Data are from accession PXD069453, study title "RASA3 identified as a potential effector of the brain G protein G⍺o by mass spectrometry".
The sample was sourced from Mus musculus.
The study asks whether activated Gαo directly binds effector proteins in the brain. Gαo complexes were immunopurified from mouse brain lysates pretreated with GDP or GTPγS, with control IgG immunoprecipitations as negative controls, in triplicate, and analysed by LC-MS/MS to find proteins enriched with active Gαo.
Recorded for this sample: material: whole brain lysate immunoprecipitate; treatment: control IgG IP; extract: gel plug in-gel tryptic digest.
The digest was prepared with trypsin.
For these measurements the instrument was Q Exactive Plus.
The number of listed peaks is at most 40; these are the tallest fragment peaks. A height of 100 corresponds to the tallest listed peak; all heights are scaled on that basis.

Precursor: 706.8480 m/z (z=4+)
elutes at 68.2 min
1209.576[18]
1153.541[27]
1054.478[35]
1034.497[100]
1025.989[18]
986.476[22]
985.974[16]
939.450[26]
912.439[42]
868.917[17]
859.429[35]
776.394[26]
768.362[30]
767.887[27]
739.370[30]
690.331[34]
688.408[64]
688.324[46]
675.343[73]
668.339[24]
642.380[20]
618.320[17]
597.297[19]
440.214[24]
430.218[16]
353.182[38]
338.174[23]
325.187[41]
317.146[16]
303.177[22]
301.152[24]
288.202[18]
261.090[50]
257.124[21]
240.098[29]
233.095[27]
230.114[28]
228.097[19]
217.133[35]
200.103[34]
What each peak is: y6+ (675.343) | y6++ (338.174) | y8+ (859.429) | y8++ (430.218) | y14++ (767.887) | y16++ (868.917) | y17++ (912.439) | y18++ (985.974) | y19++ (1034.497) | b2+ (200.103) | b3+ (257.124) | b21+++ (688.324) | y19-NH3++ (1025.989) | b3-NH3+ (240.098) | b4-NH3+ (353.182) | b5-NH3+ (440.214) | b7-H2O+ (597.297) | b8-H2O+ (668.339) | b9-H2O+ (739.370) | SAA internal (230.114) | SAAA internal (301.152) | SSAA internal (317.146) | y18++ isotope (986.476)
Possible sequences:
- QAGLSSAAAPFSSDSPRPTHPSPQSSTR - 90%
Mods: none
Elemental formula: C118H186N38O43
Calculated mass: 2823.3536 Da
Bonds covered: 10 of 27
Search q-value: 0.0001
Protein match: Calmodulin-regulated spectrin-associated protein 2 (Camsap2, Q8C1B1)
Location: 922-949
Precursor neutral mass: 2823.363 Da